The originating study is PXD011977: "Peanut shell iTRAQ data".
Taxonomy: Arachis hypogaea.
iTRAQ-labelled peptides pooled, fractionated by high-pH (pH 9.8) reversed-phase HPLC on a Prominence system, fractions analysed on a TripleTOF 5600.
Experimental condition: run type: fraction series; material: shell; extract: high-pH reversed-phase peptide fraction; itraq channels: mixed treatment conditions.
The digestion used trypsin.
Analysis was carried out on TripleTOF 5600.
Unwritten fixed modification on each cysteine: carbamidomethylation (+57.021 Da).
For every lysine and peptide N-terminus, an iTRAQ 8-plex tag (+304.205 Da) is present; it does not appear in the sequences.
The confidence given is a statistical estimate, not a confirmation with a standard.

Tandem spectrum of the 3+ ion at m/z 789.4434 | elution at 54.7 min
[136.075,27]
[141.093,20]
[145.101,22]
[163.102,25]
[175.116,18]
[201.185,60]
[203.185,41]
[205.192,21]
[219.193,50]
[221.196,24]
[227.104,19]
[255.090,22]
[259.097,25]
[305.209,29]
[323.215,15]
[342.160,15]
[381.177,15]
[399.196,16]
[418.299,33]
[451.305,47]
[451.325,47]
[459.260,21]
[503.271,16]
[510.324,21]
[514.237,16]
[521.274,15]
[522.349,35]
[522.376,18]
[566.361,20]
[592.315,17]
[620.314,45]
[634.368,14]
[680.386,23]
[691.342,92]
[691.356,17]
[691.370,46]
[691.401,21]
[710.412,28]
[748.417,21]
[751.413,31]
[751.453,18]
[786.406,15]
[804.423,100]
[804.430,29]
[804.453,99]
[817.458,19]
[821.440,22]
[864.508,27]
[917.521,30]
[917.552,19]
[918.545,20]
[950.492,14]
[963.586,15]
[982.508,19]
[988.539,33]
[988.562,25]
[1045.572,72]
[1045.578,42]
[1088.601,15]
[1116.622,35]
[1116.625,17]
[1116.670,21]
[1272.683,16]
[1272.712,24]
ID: GEEALLAGAVGMVLANDK
Probability correct: 99%
Molecular formula: C89[13C]14H176N26[15N]2O32S
Monoisotopic mass: 2365.3137 Da
Intensity explained: 24%
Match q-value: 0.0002
Ion assignments:
  451.325 y1
  680.386 y3
  751.413 y4
  864.508 y5
  963.586 y6
  620.314 b3
  691.356 b4
  804.430 b5
  917.521 b6
  988.562 b7
  1045.578 b8
  1116.622 b9
  1272.712 b11
  592.315 a3
  305.209 cleaved tag